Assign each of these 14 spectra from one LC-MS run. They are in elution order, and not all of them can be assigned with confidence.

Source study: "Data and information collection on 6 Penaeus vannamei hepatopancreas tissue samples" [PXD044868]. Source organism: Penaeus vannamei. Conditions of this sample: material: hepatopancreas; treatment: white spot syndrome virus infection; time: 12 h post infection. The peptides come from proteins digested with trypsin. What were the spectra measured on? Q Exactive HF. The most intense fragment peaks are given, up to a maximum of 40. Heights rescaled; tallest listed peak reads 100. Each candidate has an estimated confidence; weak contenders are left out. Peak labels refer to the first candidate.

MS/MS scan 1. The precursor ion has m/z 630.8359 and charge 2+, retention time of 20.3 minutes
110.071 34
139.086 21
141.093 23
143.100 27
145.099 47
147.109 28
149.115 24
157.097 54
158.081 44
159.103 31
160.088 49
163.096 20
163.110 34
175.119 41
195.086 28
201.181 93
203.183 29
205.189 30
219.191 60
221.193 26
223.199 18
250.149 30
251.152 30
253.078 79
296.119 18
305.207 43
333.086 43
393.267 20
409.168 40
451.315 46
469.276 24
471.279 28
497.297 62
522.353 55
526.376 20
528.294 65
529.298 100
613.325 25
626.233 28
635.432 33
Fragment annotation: 451.315 = y1 | 522.353 = y2 | 635.432 = y3 | 333.086 = b3 | 626.233 = b6 | 110.071 = immonium H
Interpretation: C(cam)DGVGHIAK(itraq8) (confidence 98%)
Molecular formula: C46[13C]7H89N16[15N]O16S
Theoretical neutral mass: 1259.6599 Da
Matched intensity: 15%
Bonds covered: 4 of 8
Protein: Putative E3 ubiquitin ligase (C7M84_008052, A0A3R7SSU7)
Organism: Penaeus vannamei

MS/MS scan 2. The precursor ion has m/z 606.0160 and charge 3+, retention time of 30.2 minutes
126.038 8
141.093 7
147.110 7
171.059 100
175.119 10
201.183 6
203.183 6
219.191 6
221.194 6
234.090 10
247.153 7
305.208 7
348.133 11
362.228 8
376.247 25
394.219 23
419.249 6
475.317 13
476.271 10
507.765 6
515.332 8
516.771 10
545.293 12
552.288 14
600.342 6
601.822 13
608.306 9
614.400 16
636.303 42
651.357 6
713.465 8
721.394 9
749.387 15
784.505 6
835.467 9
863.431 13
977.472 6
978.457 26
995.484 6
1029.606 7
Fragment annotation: 175.119 = y1 | 515.332 = y4 | 614.400 = y5 | 713.465 = y6 | 784.505 = y7 | 1029.606 = y10 | 394.219 = b4^2 | 516.771 = b7^2 | 552.288 = b8^2 | 601.822 = b9^2 | 651.357 = b10^2 | 507.765 = b7-H2O^2 | 600.342 = p-NH3^3
Interpretation: (itraq8)-RNPDGSTAVVILNR (confidence 90%)
Molecular formula: C70[13C]7H134N25[15N]O24
Theoretical neutral mass: 1815.0269 Da
Matched intensity: 26%
Bonds covered: 6 of 13
Termini: one end was not made by the enzyme

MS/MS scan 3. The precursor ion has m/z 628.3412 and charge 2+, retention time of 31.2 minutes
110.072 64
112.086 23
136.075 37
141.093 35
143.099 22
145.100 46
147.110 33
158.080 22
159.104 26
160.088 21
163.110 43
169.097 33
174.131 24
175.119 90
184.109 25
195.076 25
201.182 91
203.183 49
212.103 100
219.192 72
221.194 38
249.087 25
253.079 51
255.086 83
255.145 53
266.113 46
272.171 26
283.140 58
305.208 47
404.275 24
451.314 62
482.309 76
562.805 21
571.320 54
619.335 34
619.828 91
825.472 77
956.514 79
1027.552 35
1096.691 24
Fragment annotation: 175.119 = y1 | 272.171 = y2 | 482.309 = y4 | 571.320 = y10^2 | 212.103 = b2 | 283.140 = b3 | 825.472 = y7-NH3 | 956.514 = y8-NH3 | 1027.552 = y9-NH3 | 562.805 = y10-NH3^2 | 195.076 = b2-NH3 | 266.113 = b3-NH3 | 184.109 = a2 | 255.145 = a3 | 619.335 = p-H2O^2 | 619.828 = p-NH3^2 | 169.097 = int PA | 112.086 = immonium R-NH3
Interpretation: NPAMGFRPLPR (confidence 99%)
Molecular formula: C56H90N18O13S
Theoretical neutral mass: 1254.6655 Da
Matched intensity: 50%
Bonds covered: 6 of 10

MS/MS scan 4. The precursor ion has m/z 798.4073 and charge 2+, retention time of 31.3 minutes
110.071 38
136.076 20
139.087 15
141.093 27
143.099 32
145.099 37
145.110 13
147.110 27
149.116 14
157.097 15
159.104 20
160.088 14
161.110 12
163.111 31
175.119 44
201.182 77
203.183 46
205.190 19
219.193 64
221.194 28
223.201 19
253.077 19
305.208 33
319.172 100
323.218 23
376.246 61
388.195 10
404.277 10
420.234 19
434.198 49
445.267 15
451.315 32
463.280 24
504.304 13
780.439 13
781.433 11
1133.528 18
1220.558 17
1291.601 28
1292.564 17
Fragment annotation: 175.119 = y1 | 319.172 = y3 | 434.198 = y4 | 1133.528 = y10 | 1220.558 = y11 | 376.246 = b1 | 463.280 = b2 | 445.267 = b2-H2O
Interpretation: (itraq8)-ASPTLC(cam)LDN(deam)GSR (confidence 60%)

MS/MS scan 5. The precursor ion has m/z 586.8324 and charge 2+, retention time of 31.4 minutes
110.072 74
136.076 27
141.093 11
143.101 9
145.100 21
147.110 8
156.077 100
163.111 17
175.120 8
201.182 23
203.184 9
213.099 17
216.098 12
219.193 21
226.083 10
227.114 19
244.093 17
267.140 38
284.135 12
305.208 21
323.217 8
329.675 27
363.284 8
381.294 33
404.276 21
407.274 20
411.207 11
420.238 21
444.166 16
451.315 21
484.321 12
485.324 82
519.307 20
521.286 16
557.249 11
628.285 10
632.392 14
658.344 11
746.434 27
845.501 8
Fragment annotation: 156.077 = y1 | 227.114 = y2 | 420.238 = b1 | 519.307 = b2 | 632.392 = b3 | 746.434 = b4 | 845.501 = b5 | 110.072 = immonium H
Interpretation: (itraq8)-DVLNVTAH (confidence 99%)
Molecular formula: C44[13C]7H85N14[15N]O16
Theoretical neutral mass: 1171.6504 Da
Matched intensity: 32%
Bonds covered: 7 of 7
Protein: glutamine--tRNA ligase (C7M84_002132, A0A3R7MCN6)
Organism: Penaeus vannamei
Termini: one end was not made by the enzyme

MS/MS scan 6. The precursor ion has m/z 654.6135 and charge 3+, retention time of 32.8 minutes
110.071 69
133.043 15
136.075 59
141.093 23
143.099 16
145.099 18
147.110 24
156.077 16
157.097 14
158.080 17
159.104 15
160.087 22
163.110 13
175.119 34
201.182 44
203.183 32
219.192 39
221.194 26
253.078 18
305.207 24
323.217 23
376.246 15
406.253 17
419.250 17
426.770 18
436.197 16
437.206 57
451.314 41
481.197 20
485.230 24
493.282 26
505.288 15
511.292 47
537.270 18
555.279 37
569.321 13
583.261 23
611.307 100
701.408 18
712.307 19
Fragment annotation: 175.119 = y1 | 436.197 = y3 | 583.261 = y4 | 712.307 = y5 | 406.253 = b1 | 569.321 = b2 | 133.043 = immonium C(cam) | 136.075 = immonium Y
Interpretation: (itraq8)-TYC(cam)DDQYEFTC(cam)R (confidence 80%)

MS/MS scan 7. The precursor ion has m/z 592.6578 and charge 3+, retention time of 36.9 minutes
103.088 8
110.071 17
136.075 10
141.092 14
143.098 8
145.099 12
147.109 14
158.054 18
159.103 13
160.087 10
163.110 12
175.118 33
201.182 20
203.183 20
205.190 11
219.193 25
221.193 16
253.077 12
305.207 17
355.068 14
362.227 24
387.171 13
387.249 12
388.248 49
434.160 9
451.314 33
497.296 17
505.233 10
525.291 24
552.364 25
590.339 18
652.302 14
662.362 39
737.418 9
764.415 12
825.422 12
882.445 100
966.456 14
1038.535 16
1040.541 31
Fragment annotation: 451.314 = y1 | 552.364 = y2 | 590.339 = b3 | 737.418 = b4
Interpretation: (itraq8)-GLDFSEGDVTK(itraq8) (confidence 75%)

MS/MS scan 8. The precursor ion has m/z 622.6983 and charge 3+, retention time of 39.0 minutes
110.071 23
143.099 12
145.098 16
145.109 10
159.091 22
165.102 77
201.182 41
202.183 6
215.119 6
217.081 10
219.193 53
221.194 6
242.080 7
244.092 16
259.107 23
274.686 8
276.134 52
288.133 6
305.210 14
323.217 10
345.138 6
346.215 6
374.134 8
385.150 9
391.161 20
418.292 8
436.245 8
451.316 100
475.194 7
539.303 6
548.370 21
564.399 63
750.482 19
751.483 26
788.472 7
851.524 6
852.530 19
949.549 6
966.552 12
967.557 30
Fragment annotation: 451.316 = y1 | 548.370 = y2 | 274.686 = y2^2 | 949.549 = y5 | 539.303 = y6^2 | 418.292 = b1 | 788.472 = b5 | 305.210 = intact tag
Interpretation: (itraq8)-IVDGVQQC(cam)LPK(itraq8) picked at isotope +1 (confidence 98%)
Molecular formula: C68[13C]14H141N21[15N]2O23S
Theoretical neutral mass: 1864.0702 Da
Matched intensity: 21%
Bonds covered: 5 of 10
Protein: EGF-like domain-containing protein (C7M84_018606, A0A423SH18)
Organism: Penaeus vannamei

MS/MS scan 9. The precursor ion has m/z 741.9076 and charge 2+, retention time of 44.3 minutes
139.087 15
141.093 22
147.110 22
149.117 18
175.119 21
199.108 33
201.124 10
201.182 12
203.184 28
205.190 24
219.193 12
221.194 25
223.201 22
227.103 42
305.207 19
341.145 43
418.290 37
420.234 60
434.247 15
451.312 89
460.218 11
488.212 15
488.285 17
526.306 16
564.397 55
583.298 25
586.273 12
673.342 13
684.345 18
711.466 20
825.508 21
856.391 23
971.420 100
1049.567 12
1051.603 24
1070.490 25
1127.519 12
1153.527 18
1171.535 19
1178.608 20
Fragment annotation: 175.119 = y1 | 488.285 = y4 | 1049.567 = y9 | 434.247 = b1 | 586.273 = y5-NH3
Interpretation: (itraq8)-EALYVDLAER (confidence 40%)

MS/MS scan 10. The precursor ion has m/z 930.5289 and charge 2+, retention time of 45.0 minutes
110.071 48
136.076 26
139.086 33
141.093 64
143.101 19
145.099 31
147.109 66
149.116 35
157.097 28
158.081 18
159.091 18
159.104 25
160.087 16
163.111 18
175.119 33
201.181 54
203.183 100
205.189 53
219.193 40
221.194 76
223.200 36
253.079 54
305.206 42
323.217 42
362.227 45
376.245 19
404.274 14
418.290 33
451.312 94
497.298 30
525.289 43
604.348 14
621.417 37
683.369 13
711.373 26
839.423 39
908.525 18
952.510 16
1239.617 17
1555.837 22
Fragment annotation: 451.312 = y1 | 621.417 = y3 | 908.525 = y6 | 362.227 = b1 | 525.289 = b2 | 711.373 = b3 | 839.423 = b4 | 952.510 = b5 | 1239.617 = b8 | 497.298 = a2 | 683.369 = a3 | 136.076 = immonium Y | 159.091 = immonium W | 305.206 = intact tag
Interpretation: (itraq8)-GYWQLTADGIK(itraq8) (confidence 99%)
Molecular formula: C72[13C]14H134N20[15N]2O23
Theoretical neutral mass: 1859.0403 Da
Matched intensity: 32%
Bonds covered: 7 of 10
Protein: Cathepsin D-like protein (C7M84_021052, A0A423SAG9)
Organism: Penaeus vannamei
Termini: one end was not made by the enzyme

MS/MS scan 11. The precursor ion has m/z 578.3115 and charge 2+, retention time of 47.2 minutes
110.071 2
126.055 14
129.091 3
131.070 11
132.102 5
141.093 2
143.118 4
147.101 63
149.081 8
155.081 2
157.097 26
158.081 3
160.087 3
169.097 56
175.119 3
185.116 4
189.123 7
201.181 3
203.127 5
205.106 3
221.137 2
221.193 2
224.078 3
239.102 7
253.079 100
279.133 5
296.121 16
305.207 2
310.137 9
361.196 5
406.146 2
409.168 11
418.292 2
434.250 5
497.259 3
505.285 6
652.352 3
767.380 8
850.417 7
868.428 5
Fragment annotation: 132.102 = y1 | 189.123 = y2 | 434.250 = b1 | 505.285 = b2 | 652.352 = b3 | 767.380 = b4 | 868.428 = b5 | 850.417 = b5-H2O | 305.207 = intact tag
Interpretation: (itraq8)-EAFDTVGL (confidence 90%)
Molecular formula: C45[13C]7H82N11[15N]O17
Theoretical neutral mass: 1154.6126 Da
Matched intensity: 11%
Bonds covered: 7 of 7
Termini: one end was not made by the enzyme

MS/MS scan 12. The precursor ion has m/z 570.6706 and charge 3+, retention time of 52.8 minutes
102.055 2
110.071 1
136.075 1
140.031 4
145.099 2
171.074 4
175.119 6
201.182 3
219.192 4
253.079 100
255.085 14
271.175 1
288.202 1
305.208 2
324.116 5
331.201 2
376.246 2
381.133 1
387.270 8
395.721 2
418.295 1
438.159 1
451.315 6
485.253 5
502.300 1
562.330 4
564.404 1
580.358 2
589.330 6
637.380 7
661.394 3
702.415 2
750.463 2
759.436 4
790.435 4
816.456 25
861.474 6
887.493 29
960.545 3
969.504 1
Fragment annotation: 451.315 = y1 | 580.358 = y2 | 637.380 = y3 | 750.463 = y4 | 376.246 = b1 | 562.330 = b2 | 661.394 = b3 | 790.435 = b4 | 861.474 = b5 | 960.545 = b6 | 102.055 = immonium E
Interpretation: (itraq8)-AWVEAVLGEK(itraq8) (confidence 90%)
Molecular formula: C65[13C]14H128N18[15N]2O21
Theoretical neutral mass: 1708.9973 Da
Matched intensity: 15%
Bonds covered: 9 of 9
Protein: Putative muscle-specific protein 20 (C7M84_006893, A0A423TDK5)
Organism: Penaeus vannamei
Termini: one end was not made by the enzyme

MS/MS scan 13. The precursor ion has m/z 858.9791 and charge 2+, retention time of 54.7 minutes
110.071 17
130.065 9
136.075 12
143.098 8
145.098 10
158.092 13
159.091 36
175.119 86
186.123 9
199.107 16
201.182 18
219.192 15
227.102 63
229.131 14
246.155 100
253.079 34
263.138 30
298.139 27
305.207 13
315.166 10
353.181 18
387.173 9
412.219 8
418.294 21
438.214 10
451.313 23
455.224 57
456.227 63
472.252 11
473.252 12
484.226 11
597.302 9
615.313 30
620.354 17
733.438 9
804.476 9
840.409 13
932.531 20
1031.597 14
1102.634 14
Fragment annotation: 263.138 = y2 | 615.313 = y6 | 418.294 = b1 | 620.354 = b3 | 733.438 = b4 | 804.476 = b5 | 932.531 = b6 | 1031.597 = b7 | 1102.634 = b8 | 597.302 = y6-H2O
Interpretation: (itraq8)-LSDIAQVAPPGTPF (confidence 99%)
Molecular formula: C72[13C]7H125N18[15N]O23
Theoretical neutral mass: 1715.9401 Da
Matched intensity: 19%
Bonds covered: 8 of 13
Protein: CWF19-like protein 1 (C7M84_001518, A0A423TTH4)
Organism: Penaeus vannamei
Termini: one end was not made by the enzyme

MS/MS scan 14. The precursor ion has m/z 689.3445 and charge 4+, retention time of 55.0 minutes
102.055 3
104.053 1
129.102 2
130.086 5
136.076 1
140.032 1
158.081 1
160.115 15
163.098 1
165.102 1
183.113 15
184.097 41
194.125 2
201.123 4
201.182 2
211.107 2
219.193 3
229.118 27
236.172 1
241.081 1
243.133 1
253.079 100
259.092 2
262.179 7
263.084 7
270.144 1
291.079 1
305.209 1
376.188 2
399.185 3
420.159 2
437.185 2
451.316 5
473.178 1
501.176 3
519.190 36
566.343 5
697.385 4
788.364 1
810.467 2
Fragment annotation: 451.316 = y1 | 566.343 = y2 | 697.385 = y3 | 810.467 = y4 | 201.123 = b2 | 788.364 = b7 | 183.113 = b2-H2O | 270.144 = b3-H2O | 102.055 = immonium E | 104.053 = immonium M | 305.209 = intact tag
Interpretation: ISSLEEELEEEQSNVEVLMDK(itraq8) (confidence 90%)
Molecular formula: C109[13C]7H192N27[15N]O46S
Theoretical neutral mass: 2753.3471 Da
Matched intensity: 13%
Bonds covered: 6 of 20
Protein: Putative myosin heavy chain, non-muscle-like (C7M84_023302, A0A3R7MQU7)
Organism: Penaeus vannamei